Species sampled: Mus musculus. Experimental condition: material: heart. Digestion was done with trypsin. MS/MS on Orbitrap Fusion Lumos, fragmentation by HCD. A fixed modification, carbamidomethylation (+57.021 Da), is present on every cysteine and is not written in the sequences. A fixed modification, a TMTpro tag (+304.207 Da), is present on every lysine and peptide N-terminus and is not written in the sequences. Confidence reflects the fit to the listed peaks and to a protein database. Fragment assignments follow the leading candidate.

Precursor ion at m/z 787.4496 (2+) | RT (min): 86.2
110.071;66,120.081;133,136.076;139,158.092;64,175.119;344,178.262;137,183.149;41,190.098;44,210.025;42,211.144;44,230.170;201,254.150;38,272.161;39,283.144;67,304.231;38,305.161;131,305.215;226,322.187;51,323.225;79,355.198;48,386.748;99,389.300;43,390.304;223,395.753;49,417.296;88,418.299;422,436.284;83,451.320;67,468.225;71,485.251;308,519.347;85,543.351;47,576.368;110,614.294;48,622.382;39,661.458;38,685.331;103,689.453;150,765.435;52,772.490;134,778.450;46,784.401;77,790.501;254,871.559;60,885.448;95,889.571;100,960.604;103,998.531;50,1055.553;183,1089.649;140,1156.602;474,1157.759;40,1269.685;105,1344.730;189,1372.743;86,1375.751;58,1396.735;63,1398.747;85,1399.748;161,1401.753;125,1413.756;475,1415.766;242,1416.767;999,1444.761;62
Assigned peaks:
- 175.119: y1
- 322.187: y2
- 485.251: y3
- 614.294: y4
- 685.331: y5
- 784.401: y6
- 885.448: y7
- 998.531: y8
- 1055.553: y9
- 1156.602: y10
- 418.299: b1
- 519.347: b2
- 576.368: b3
- 689.453: b4
- 790.501: b5
- 889.571: b6
- 960.604: b7
- 1089.649: b8
- 158.092: y1-NH3
- 305.161: y2-NH3
- 468.225: y3-NH3
- 772.490: b5-H2O
- 871.559: b6-H2O
- 390.304: a1
- 661.458: a4
- 778.450: precursor-H2O 2+
- 254.150: int TGL-H2O
- 272.161: int TGL
- 120.081: immonium F
- 136.076: immonium Y
- 305.215: cleaved tag
Ranking:
* LTGLTVAEYFR | 0.99
Elemental formula: C67[13C]7H117N15[15N]2O20 | Calculated monoisotopic mass: 1572.8836 Da | Bond coverage: 10 of 10 | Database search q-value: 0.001 | Organism: Mus musculus | Peptide ends: one end was not made by the enzyme